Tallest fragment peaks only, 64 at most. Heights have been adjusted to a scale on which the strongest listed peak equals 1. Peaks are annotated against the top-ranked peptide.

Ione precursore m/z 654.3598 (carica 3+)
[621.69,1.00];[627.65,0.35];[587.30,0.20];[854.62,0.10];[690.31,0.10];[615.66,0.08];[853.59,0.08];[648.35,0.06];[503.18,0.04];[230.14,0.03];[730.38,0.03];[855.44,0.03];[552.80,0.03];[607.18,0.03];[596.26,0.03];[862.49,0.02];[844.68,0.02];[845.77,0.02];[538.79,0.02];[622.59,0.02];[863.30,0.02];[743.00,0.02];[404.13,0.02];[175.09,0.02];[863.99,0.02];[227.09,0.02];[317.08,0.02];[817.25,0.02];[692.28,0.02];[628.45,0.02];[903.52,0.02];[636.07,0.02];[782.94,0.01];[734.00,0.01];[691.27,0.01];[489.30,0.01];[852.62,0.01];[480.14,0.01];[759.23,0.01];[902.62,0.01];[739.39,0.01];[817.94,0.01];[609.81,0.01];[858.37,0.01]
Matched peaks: 621.69 p-H3PO4+++; 627.65 b7-H2O++ or b7-NH3++; 587.30 b7-H3PO4++; 690.31 y6+; 503.18 b5++; 730.38 y11-H3PO4++; 552.80 b6++; 691.27 y6+ M+1
Leading candidate: (tmt)-SSPFK(tmt)VS(ph)PLTFGR (high)
Formula: C82[13C]8H144N19[15N]2O25P; Mass error: -0.7 ppm; Share of listed intensity explained: 67%; Backbone bonds with an ion: 3 of 12; Protein match: Caveolae-associated protein 2 (CAVIN2, O95810); Taxon: Homo sapiens

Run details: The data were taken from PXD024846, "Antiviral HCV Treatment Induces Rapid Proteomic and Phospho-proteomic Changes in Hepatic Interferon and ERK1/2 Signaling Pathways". Source species: Homo sapiens. MS instrument: Orbitrap Fusion. Fragment tolerance: 0.5 m/z.